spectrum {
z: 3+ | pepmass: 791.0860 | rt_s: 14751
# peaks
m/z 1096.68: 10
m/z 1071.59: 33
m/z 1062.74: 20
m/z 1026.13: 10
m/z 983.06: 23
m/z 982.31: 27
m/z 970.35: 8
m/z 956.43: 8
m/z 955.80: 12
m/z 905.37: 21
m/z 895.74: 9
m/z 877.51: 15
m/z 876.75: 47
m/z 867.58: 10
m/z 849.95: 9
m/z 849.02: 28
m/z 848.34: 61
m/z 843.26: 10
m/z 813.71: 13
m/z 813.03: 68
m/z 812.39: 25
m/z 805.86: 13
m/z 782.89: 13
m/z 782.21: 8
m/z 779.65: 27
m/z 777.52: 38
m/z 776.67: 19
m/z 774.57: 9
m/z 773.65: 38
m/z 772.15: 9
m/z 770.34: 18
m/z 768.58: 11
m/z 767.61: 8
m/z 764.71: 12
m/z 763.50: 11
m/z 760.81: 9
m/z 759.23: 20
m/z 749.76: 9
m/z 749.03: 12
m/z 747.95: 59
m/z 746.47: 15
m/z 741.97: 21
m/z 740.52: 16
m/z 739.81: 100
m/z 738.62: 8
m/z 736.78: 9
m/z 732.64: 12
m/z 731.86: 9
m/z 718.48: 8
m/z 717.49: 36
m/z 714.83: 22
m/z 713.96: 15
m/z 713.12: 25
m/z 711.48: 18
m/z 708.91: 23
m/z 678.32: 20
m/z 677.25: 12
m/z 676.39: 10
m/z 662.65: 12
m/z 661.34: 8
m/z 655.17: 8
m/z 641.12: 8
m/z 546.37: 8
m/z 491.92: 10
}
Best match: no peptide assigned

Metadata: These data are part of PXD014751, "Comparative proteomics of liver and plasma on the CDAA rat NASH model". The biological source of the sample is Rattus norvegicus. Recorded for this sample: strain: Han Wistar (RjHan:WI); time: 12 weeks on diet; diet: CDAA and CSAA animals mixed in one TMT plex. Enzymatic digestion was performed using trypsin. Peptides were fragmented with CID and the spectra were recorded on Orbitrap Fusion Lumos. Fragment tolerance: 0.5 m/z.